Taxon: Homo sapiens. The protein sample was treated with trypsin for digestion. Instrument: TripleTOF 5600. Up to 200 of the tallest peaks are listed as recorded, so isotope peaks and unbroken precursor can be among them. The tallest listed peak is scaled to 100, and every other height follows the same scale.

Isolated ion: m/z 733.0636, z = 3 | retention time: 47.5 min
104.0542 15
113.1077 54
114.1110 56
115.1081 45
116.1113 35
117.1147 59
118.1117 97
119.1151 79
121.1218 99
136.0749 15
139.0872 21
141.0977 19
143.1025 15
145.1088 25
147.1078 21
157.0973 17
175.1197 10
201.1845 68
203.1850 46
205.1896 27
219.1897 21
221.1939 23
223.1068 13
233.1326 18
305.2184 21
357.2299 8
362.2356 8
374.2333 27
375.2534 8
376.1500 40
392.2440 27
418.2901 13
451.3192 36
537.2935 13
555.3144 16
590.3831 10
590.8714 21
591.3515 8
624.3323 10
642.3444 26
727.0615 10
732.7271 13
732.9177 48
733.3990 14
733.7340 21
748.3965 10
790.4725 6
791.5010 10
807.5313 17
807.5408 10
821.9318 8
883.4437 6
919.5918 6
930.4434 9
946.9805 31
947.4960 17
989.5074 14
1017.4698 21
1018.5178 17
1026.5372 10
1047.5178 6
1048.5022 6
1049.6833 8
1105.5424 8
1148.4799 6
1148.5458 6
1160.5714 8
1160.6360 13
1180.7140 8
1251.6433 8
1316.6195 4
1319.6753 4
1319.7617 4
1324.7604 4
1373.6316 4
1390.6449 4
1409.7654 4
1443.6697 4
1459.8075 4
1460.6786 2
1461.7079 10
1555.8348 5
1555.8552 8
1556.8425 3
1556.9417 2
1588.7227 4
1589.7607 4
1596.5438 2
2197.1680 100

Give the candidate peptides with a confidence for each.
[iTRAQ8plex]-SYSPYDMLESIRK[iTRAQ8plex]
Conf.: 0.99

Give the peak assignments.
mz,ion
104.0542,imm. M
113.1077,reporter
114.1110,reporter
115.1081,reporter
116.1113,reporter
117.1147,reporter
118.1117,reporter
119.1151,reporter
121.1218,reporter
136.0749,imm. Y
376.1500,int PYD
392.2440,b1
451.3192,y1
537.2935,b2-H2O
555.3144,b2
590.3831,y2-NH3
624.3323,b3-H2O
642.3444,b3
727.0615,prec-H2O(3+)
807.5313,y4
821.9318,y11(2+)
1017.4698,b6
1049.6833,y6
1148.5458,b7
1180.7140,y7
1390.6449,b9
1555.8552,y10

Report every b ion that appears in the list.
b1, b2, b3, b6, b7 and b9.